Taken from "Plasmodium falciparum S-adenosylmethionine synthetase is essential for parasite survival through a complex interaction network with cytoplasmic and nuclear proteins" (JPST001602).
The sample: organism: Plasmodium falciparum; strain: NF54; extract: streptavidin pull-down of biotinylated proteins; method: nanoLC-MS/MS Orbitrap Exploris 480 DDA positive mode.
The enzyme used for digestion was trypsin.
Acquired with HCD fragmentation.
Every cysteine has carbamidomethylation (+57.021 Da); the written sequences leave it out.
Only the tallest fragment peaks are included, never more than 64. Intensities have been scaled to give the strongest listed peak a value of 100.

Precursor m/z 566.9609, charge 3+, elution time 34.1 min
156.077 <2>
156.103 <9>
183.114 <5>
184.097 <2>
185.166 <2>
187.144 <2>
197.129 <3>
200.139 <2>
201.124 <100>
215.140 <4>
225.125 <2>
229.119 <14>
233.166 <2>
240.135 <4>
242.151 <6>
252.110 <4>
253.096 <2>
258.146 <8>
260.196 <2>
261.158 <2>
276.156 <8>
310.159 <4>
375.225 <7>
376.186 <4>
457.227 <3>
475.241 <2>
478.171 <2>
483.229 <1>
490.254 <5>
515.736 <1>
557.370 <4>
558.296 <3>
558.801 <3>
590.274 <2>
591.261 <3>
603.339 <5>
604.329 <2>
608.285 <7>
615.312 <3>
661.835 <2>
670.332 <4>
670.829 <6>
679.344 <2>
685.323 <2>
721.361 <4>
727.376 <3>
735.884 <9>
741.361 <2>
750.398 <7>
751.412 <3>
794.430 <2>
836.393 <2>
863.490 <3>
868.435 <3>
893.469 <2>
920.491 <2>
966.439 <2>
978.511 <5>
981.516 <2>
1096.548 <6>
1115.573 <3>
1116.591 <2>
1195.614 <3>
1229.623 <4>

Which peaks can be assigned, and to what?
276.156 y2 +EK, 375.225 y3 +V, 490.254 y4 +D, 603.339 y5 +L, 750.398 y6 +F, 863.490 y7 +I, 978.511 y8 +D, 1115.573 y9 +H, 558.296 y9(2+), 1229.623 y10 +N, 615.312 y10(2+), 679.344 y11(2+) +Q, 735.884 y12(2+) +L, 229.119 b2 +DI, 721.361 b6, 836.393 b7 +D, 475.241 b8(2+) +I, 1096.548 b9 +F, 258.146 y2-H2O, 670.332 y11-H2O(2+), 670.829 y11-NH3(2+), 727.376 y12-NH3(2+), 201.124 a2, 233.166 int(IF-CO), 242.151 int(LQ), 252.110 int(NH), 253.096 int(HD), 261.158 int(IF), 376.186 int(DIF), 558.801 y9(2+) 13C

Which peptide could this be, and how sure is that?
1. DILQNHDIFLDVEK [0.99]

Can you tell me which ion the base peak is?
Ion: a2. m/z: 201.124. Corresponds to the first 2 residues (DI), charge 1+, minus CO.

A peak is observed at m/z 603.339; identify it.
m/z 603.339 represents y5, namely the last 5 residues (LDVEK), charge 1+.

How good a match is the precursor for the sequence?
Taking 566.9614 as the calculated m/z, the error equals -0.9 ppm.